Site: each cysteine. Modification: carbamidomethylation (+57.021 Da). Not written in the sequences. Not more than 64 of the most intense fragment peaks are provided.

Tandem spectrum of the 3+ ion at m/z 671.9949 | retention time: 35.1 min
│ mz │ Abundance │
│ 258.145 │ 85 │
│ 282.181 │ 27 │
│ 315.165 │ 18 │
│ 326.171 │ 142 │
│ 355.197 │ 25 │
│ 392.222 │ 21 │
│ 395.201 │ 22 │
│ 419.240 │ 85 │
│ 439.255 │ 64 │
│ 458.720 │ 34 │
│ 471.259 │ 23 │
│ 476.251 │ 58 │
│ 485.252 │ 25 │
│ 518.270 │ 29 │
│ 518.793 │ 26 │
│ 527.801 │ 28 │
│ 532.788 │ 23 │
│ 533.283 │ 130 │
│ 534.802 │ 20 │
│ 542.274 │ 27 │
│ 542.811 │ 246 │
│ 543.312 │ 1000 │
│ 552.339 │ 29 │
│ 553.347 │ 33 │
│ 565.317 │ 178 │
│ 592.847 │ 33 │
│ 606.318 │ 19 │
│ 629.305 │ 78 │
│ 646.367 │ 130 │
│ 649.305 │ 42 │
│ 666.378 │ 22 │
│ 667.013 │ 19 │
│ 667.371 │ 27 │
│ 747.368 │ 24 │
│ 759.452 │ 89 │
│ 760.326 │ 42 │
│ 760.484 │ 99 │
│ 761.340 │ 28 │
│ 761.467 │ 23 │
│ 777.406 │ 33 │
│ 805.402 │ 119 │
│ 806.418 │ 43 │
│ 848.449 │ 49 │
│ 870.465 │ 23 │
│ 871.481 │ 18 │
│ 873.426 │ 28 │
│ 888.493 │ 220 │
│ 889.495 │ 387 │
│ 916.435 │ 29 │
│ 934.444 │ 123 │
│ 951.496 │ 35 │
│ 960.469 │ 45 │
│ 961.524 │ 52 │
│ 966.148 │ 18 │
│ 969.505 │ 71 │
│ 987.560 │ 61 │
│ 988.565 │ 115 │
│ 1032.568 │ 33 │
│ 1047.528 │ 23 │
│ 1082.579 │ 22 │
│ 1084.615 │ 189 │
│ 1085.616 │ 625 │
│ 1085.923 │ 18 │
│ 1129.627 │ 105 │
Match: FSPEPAAGPSLSIMSFGYR [strong]
Modifications: none | Elemental formula: C92H136N22O27S | Share of listed intensity explained: 5% | Cleavages seen: 6 of 18 | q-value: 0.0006 | Protein: Nucleotide-binding protein MXAN_6564 (MXAN_6564, Q1CY37) | Protein positions: 157-175 | Protein's organism: Myxococcus xanthus | Precursor neutral mass: 2012.963 Da | Residues whose order the peaks leave open: F1-E4, P5-A6, A7-L11, I13-S15, G17-R19
Peaks accounted for: 395.20 y3 | 542.27 y4 | 873.43 y7 | 960.47 y8 | 777.41 y15 2+ | 629.31 b6 | 649.31 y12-NH3 2+
Probably co-isolated: TGVPVEILNPFR [z=2] - 258.15 b3 | 355.20 b4 | 419.24 y3 | 533.28 y4 | 646.37 y5 | 759.45 y6 | 888.49 y7 | 1084.62 y9

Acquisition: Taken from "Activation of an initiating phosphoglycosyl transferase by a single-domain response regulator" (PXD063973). Taxon: Myxococcus xanthus DK 1622. For digestion, trypsin was used. For these measurements the instrument was Orbitrap Exploris 480 and fragmentation was done by HCD.